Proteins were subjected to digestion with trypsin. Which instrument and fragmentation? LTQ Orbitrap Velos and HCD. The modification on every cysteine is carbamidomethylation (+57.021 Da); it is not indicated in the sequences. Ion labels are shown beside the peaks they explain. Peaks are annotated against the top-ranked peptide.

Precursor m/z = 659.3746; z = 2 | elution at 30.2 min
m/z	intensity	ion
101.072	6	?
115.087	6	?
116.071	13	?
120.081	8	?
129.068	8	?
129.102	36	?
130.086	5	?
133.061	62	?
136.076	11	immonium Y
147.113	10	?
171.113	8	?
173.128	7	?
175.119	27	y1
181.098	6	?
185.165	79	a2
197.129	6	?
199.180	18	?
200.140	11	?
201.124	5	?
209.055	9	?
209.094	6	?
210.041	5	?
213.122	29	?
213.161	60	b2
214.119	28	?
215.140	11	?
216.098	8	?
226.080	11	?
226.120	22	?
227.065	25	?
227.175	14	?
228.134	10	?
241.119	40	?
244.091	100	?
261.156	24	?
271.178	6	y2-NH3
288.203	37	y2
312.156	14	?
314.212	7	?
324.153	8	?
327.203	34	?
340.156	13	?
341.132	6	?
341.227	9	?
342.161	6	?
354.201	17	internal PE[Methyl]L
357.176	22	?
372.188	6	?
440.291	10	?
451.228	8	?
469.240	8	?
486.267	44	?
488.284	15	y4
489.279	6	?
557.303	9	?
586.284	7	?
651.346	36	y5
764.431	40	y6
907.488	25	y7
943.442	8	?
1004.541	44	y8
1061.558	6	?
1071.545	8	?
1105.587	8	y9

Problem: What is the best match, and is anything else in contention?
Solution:
1. VLTPE[Methyl]LYAELR - 90%

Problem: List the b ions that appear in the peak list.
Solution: b2.

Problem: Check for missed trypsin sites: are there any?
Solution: No, none.

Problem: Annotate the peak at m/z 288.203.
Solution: m/z 288.203 is assigned as y2, that is, the last 2 residues (LR), charge 1+.

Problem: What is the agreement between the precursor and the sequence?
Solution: The theoretical value, m/z 659.3743, yields a relative error of +0.5 ppm.